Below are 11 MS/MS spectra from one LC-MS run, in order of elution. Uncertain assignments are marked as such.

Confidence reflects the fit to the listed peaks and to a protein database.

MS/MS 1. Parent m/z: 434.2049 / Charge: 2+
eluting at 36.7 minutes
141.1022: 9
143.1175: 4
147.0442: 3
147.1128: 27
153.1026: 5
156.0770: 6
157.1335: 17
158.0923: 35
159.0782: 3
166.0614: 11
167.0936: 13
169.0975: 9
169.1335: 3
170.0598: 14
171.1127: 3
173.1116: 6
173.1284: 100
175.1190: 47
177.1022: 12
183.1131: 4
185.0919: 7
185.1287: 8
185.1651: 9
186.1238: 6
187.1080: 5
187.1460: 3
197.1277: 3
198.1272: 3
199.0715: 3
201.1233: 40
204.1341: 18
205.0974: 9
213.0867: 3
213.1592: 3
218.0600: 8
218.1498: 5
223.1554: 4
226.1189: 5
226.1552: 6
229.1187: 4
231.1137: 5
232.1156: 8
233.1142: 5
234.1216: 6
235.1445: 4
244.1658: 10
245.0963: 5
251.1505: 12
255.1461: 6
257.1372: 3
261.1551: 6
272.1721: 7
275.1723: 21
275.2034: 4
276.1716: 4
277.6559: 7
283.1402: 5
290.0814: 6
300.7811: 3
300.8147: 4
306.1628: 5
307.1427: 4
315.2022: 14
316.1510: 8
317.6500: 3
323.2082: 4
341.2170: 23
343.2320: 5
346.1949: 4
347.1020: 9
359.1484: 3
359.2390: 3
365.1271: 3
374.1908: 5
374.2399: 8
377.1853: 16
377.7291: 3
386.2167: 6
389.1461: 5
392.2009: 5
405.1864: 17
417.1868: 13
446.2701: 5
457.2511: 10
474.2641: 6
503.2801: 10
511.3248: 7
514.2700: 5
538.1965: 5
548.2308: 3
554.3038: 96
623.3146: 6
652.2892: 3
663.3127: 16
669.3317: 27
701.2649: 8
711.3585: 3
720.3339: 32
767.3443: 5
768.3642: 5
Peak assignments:
mz,ion
147.1128,y1
204.1341,y2
275.1723,y3
374.2399,y4
503.2801,y5
663.3127,y6
720.3339,y7
205.0974,b2
365.1271,b3
186.1238,y2-H2O
187.1080,y2-NH3
177.1022,a2
Ranking:
- FGC[+57.0215]Q[+0.9840]VAGK, 99%
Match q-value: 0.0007

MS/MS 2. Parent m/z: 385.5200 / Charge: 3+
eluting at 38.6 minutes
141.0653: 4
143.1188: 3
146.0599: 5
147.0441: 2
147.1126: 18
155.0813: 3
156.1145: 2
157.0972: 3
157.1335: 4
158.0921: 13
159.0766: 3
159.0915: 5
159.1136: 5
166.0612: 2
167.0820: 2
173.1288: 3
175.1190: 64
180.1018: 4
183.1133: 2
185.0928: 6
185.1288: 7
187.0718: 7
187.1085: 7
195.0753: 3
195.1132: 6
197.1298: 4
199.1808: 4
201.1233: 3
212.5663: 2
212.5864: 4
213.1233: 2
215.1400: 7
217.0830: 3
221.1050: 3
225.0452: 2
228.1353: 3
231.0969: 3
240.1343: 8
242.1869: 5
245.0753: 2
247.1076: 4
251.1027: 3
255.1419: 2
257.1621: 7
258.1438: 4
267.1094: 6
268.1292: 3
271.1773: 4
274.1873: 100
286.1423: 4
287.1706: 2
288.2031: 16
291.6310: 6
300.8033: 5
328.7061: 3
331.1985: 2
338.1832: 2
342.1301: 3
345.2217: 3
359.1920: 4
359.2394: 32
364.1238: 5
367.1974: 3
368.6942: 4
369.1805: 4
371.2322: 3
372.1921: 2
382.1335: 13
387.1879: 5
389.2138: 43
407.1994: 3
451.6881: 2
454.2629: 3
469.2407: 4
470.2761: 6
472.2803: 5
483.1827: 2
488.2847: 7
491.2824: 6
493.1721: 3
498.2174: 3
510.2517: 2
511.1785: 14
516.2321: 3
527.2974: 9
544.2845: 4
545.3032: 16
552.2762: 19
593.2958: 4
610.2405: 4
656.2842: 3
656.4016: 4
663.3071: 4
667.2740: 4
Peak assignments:
mz,ion
175.1190,y1
288.2031,y2
359.2394,y3
488.2847,y4
545.3032,y5
245.0753,b2
382.1335,b3
511.1785,b4
610.2405,b5
667.2740,b6
158.0921,y1-NH3
271.1773,y2-NH3
470.2761,y4-H2O
527.2974,y5-H2O
364.1238,b3-H2O
493.1721,b4-H2O
217.0830,a2
483.1827,a4
Ranking:
- N[+0.9840]EHEVGEAIR, 99%
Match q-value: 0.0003 | Taxon: Rattus norvegicus

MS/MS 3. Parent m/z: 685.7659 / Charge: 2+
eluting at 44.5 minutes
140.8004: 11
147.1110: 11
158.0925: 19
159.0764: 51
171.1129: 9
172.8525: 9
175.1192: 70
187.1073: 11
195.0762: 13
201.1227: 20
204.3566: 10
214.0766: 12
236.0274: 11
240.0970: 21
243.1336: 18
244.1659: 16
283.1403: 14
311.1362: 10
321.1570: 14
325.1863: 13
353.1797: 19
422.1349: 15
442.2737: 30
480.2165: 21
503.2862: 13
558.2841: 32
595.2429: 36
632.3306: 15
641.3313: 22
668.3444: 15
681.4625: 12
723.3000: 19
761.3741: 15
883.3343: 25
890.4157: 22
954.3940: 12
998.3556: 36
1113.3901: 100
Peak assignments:
mz,ion
175.1192,y1
480.2165,y3
595.2429,y4
723.3000,y5
883.3343,y6
998.3556,y7
1113.3901,y8
159.0764,b2
158.0925,y1-NH3
171.1129,internal AV
Ranking:
- SAVDDC[+57.0215]QDSW[+31.9898]R, 90%
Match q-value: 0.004

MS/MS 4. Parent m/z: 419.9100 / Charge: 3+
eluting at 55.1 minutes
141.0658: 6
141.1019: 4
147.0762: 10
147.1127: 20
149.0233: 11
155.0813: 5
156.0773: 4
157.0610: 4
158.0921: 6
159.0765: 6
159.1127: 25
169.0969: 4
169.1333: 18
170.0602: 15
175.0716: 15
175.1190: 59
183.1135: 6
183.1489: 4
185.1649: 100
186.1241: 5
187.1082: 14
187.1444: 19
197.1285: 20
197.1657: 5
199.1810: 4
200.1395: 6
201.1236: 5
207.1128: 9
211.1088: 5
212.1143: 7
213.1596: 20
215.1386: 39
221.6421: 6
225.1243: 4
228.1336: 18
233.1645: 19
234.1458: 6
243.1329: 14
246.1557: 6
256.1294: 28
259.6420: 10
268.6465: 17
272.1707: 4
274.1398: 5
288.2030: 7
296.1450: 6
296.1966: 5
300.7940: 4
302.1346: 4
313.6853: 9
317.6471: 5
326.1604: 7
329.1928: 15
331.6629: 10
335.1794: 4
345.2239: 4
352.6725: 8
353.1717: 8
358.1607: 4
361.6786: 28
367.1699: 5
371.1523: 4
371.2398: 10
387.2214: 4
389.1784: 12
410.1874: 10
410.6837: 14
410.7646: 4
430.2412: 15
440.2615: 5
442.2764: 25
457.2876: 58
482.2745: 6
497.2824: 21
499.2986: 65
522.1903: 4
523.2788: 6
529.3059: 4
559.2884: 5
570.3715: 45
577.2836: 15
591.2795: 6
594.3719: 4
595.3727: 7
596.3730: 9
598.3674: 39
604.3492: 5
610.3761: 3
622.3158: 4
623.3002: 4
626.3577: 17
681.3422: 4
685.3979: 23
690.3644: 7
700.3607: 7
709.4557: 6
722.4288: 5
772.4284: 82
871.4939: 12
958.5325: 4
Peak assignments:
mz,ion
175.1190,y1
457.2876,y3
570.3715,y4
685.3979,y5
772.4284,y6
871.4939,y7
958.5325,y8
523.2788,y9(2+)
213.1596,b2
387.2214,b4
158.0921,y1-NH3
440.2615,y3-NH3
185.1649,a2
256.1294,internal VSS-H2O
274.1398,internal VSS
302.1346,internal VSD
Ranking:
- LVSSVSDLPK[+57.0215]R, 75%
- another sequence or form, 25%

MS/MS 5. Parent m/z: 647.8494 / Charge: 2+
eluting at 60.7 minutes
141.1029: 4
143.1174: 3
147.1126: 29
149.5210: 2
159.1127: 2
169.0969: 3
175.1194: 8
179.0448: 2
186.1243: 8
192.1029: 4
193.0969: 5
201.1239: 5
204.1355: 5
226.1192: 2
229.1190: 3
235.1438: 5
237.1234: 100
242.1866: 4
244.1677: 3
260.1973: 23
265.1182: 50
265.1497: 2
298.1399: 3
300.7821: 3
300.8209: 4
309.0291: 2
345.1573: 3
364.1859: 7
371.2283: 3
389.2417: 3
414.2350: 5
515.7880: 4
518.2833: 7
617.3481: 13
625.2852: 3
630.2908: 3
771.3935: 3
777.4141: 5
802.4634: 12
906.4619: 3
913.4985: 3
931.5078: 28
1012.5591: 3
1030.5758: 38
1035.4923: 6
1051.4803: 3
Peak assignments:
mz,ion
147.1126,y1
260.1973,y2
389.2417,y3
518.2833,y4
617.3481,y5
802.4634,y6
931.5078,y7
1030.5758,y8
515.7880,y8(2+)
265.1182,b2
364.1859,b3
777.4141,b6
906.4619,b7
1035.4923,b8
242.1866,y2-H2O
371.2283,y3-H2O
913.4985,y7-H2O
1012.5591,y8-H2O
237.1234,a2
201.1239,internal VE-CO
229.1190,internal VE
414.2350,internal VEK[+57.0215]
Ranking:
- TYVEK[+57.0215]VEELK, 75%
- another sequence or form, 25%

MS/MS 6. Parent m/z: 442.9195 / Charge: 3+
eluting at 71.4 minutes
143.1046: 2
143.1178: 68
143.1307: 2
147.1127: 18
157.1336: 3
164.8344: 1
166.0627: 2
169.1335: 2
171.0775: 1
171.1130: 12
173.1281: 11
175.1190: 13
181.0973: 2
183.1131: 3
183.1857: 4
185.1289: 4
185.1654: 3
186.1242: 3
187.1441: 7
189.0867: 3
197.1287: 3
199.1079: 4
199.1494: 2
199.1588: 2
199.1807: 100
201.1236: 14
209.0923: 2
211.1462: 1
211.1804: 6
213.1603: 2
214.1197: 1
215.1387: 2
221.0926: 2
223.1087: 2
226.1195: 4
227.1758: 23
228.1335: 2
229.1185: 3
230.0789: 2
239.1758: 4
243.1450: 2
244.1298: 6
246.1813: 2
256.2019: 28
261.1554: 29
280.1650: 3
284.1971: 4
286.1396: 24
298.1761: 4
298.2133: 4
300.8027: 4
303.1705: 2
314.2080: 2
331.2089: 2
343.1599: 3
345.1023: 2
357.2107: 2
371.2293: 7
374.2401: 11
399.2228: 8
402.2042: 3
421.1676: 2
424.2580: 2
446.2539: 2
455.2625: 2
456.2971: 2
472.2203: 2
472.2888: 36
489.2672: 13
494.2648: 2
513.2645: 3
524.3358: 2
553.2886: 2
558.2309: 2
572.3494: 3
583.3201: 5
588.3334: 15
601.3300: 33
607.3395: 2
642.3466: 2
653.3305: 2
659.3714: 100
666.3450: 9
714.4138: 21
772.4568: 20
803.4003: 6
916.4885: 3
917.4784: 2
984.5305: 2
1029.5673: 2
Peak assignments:
mz,ion
147.1127,y1
246.1813,y2
446.2539,y4
666.3450,y6
803.4003,y7
402.2042,y7(2+)
916.4885,y8
1029.5673,y9
199.1079,b2
298.1761,b3
524.3358,b5
331.2089,b6(2+)
181.0973,b2-H2O
280.1650,b3-H2O
171.1130,a2
Ranking:
- PTVILHGYEAVK, 85%
- another sequence or form, 15%
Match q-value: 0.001

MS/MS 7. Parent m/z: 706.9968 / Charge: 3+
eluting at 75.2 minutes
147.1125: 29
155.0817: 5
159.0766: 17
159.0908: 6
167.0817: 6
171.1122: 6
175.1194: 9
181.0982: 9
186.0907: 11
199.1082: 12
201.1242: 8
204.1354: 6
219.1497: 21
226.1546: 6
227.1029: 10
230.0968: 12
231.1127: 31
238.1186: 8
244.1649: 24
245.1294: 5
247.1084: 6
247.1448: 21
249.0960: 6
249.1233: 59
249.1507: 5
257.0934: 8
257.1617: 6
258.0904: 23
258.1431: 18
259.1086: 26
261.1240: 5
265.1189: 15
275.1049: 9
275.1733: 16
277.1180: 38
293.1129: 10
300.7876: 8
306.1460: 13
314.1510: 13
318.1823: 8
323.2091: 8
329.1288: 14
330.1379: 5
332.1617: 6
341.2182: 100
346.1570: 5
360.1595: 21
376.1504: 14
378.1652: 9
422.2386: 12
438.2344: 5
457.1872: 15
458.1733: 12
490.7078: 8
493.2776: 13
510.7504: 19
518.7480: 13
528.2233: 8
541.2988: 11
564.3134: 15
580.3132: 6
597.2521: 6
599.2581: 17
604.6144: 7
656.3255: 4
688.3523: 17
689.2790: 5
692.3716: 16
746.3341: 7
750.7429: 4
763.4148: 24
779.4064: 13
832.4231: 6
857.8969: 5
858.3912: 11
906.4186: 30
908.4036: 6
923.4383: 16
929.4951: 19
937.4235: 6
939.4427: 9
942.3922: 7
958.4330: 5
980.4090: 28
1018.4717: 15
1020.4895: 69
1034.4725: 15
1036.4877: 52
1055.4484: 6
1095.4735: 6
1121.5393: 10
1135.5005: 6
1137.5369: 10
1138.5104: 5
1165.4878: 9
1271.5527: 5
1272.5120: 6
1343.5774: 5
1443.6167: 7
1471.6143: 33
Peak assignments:
mz,ion
147.1125,y1
244.1649,y2
341.2182,y3
171.1122,y3(2+)
541.2988,y5
656.3255,y6
857.8969,y15(2+)
906.4186,y16(2+)
604.6144,y16(3+)
159.0766,b2
306.1460,b3
937.4235,b17(2+)
226.1546,y2-H2O
323.2091,y3-H2O
1343.5774,b12-NH3
1443.6167,b13-H2O
858.3912,y15(2+)+i
Ranking:
- TGFPEEEGREDLTDAEPPK with an M+2 precursor, 90%
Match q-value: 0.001

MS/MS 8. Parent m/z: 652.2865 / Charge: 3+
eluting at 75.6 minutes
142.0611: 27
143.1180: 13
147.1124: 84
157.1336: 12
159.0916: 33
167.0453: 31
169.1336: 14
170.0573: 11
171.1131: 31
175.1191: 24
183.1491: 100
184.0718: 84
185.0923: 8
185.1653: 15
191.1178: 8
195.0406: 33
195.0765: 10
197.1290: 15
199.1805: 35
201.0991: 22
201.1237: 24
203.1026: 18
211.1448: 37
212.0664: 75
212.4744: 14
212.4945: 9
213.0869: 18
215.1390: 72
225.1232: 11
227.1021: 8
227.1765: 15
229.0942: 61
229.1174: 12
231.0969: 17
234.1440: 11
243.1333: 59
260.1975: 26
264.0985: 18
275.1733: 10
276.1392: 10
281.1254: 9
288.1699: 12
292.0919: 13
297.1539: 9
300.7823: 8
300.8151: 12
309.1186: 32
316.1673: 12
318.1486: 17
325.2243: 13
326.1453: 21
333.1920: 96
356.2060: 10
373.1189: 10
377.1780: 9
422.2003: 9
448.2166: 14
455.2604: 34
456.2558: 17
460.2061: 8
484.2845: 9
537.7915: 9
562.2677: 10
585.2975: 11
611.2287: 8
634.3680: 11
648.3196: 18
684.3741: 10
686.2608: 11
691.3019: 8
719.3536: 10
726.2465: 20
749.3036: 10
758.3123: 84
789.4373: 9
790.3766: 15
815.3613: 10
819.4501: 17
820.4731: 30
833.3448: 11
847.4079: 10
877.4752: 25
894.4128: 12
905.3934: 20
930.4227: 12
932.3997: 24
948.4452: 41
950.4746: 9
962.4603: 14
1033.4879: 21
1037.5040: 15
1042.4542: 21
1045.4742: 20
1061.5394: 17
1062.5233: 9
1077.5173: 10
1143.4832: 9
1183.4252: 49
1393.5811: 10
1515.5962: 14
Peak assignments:
mz,ion
147.1124,y1
333.1920,y2
448.2166,y3
562.2677,y4
691.3019,y5
790.3766,y6
905.3934,y7
1042.4542,y8
1515.5962,y12
758.3123,y12(2+)
229.0942,b2
326.1453,b3
316.1673,y2-NH3
749.3036,y12-H2O(2+)
212.0664,b2-NH3
309.1186,b3-NH3
422.2003,b4-NH3
201.0991,a2
373.1189,internal PDC[+57.0215]
726.2465,internal PDC[+57.0215]THD
159.0916,imm W
Ranking:
- NNPLPDC[+57.0215]THDVENDWK with an M+1 precursor, 99%
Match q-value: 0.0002 | Taxon: Rattus norvegicus

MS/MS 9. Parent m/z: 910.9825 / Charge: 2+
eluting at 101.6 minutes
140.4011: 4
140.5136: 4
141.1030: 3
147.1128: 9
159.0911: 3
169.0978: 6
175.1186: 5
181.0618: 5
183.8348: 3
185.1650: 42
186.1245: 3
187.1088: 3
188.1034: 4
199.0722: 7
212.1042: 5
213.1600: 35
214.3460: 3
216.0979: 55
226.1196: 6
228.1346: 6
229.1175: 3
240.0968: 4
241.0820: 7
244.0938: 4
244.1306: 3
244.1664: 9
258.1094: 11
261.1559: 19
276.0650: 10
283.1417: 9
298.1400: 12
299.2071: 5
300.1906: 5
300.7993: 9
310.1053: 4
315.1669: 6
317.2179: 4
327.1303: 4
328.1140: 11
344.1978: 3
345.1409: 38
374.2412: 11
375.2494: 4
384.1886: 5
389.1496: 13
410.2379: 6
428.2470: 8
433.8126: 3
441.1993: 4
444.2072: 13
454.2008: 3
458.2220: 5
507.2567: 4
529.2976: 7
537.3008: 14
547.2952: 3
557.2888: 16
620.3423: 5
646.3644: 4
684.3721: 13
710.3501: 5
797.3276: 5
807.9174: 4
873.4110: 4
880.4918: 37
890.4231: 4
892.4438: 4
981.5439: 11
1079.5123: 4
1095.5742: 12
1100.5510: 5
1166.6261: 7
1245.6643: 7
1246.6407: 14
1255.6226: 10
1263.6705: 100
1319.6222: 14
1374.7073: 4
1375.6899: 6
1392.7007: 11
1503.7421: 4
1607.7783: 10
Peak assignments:
mz,ion
147.1128,y1
261.1559,y2
374.2412,y3
537.3008,y4
684.3721,y5
880.4918,y7
981.5439,y8
1095.5742,y9
1166.6261,y10
1263.6705,y11
1392.7007,y12
1607.7783,y14
213.1600,b2
300.1906,b3
428.2470,b4
557.2888,b5
244.1306,y2-NH3
1245.6643,y11-H2O
1246.6407,y11-NH3
1374.7073,y12-H2O
1375.6899,y12-NH3
1503.7421,y13-NH3
410.2379,b4-H2O
185.1650,a2
529.2976,a5
141.1030,internal PA-CO
169.0978,internal PA
187.1088,internal VS
188.1034,internal SQ-CO
216.0979,internal SQ
228.1346,internal LN
240.0968,internal QE-H2O
258.1094,internal QE
283.1417,internal PAN
298.1400,internal EPA
315.1669,internal VSQ
327.1303,internal SQE-H2O
344.1978,internal PVF
345.1409,internal SQE
384.1886,internal PANT
444.2072,internal VSQE
507.2567,internal PVFY
620.3423,internal PVFYL
Ranking:
- IVSQEPANTPVFYLNK with an M+1 precursor, 99%
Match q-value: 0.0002 | Taxon: Rattus norvegicus

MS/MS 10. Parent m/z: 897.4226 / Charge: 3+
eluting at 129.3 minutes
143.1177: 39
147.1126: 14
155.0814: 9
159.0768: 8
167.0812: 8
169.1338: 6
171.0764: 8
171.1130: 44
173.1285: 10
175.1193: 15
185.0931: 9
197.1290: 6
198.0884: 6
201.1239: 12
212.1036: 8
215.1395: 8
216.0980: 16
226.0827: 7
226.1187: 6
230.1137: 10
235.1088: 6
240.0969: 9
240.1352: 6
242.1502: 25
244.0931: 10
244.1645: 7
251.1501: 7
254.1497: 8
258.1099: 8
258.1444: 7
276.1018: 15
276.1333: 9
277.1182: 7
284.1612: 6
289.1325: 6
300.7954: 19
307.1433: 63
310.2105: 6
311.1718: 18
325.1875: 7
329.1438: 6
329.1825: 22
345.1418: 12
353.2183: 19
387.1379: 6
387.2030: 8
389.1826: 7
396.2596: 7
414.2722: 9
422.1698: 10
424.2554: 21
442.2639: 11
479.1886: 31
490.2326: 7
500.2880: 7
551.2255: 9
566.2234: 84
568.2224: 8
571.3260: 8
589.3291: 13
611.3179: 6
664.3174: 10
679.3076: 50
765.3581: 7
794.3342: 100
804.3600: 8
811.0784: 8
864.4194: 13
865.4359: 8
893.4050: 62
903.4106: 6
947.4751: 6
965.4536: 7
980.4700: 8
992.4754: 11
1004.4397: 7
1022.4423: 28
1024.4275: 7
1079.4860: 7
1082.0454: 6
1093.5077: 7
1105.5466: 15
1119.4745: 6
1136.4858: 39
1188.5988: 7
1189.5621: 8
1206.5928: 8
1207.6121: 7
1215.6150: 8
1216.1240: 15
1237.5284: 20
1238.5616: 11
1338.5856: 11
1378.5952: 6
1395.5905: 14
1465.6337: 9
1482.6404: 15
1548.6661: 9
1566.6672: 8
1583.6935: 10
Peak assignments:
mz,ion
147.1126,y1
307.1433,y2
422.1698,y3
479.1886,y4
240.0969,y4(2+)
566.2234,y5
679.3076,y6
794.3342,y7
893.4050,y8
1022.4423,y9
1136.4858,y10
1237.5284,y11
1338.5856,y12
1395.5905,y13
1482.6404,y14
1583.6935,y15
171.1130,b2
242.1502,b3
329.1825,b4
442.2639,b5
589.3291,b6
864.4194,b8
992.4754,b9
289.1325,y2-H2O
1004.4397,y9-H2O
1119.4745,y10-NH3
1378.5952,y13-NH3
1465.6337,y14-NH3
1566.6672,y15-NH3
311.1718,b4-H2O
424.2554,b5-H2O
571.3260,b6-H2O
1188.5988,b11-H2O
143.1177,a2
414.2722,a5
159.0768,internal AS
173.1285,internal SL-CO
197.1290,internal LT-H2O
198.0884,internal TN-H2O
201.1239,internal SL
215.1395,internal LT
216.0980,internal TN
226.0827,internal NE-H2O
240.1352,internal ISG-H2O
244.0931,internal NE
258.1444,internal ISG
276.1018,internal QM[+15.9949]
276.1333,internal FQ
345.1418,internal TNE
389.1826,internal M[+15.9949]QL
490.2326,internal M[+15.9949]QLT
551.2255,internal FQM[+15.9949]Q
Ranking:
- GLASLFQM[+15.9949]QLTSGTTNEVDISGDC[+57.0215]K with an M+2 precursor, 99%
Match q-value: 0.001 | Taxon: Rattus norvegicus

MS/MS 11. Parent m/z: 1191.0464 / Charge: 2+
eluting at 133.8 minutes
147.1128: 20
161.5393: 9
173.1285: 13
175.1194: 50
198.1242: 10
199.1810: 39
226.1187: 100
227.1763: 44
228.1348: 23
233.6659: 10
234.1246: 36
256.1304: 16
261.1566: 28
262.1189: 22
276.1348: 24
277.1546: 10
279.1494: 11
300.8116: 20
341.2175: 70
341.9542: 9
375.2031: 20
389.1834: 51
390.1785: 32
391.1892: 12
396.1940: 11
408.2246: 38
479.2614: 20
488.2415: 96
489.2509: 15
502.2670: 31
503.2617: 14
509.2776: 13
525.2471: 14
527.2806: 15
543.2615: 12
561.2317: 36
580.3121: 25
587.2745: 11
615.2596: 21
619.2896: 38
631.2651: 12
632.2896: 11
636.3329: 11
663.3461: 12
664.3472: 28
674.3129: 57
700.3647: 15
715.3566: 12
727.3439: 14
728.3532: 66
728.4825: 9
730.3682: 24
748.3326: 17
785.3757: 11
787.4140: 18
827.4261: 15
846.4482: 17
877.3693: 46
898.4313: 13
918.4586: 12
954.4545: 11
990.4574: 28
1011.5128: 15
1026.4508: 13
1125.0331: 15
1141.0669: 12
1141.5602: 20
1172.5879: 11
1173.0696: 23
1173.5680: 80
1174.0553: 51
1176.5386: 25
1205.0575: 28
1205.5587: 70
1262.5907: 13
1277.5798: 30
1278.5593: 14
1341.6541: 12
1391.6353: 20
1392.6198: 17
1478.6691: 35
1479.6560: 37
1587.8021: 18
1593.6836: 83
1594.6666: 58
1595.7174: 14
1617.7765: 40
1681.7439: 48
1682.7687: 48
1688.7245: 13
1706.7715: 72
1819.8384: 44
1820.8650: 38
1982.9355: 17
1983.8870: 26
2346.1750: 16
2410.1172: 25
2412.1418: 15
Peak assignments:
mz,ion
175.1194,y1
391.1892,y3
488.2415,y4
619.2896,y5
748.3326,y6
877.3693,y7
990.4574,y8
1176.5386,y9
1277.5798,y10
1391.6353,y11
1478.6691,y12
1593.6836,y13
1706.7715,y14
1819.8384,y15
1982.9355,y16
561.2317,b5
674.3129,b6
787.4140,b7
389.1834,internal PQY
502.2670,internal PQYL
Ranking:
- GDPQYLLDSNTWIEEMPSER with an M+1 precursor, 99%
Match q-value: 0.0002

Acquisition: Species of origin: Rattus norvegicus. Conditions of this sample: strain: Sprague-Dawley; material: liver; treatment: disulfiram; dose: 100 mg/kg body weight; medium: standard diet; time: 12 weeks. Protein cleavage by trypsin. Acquisition details: instrument Q Exactive, fragmentation HCD.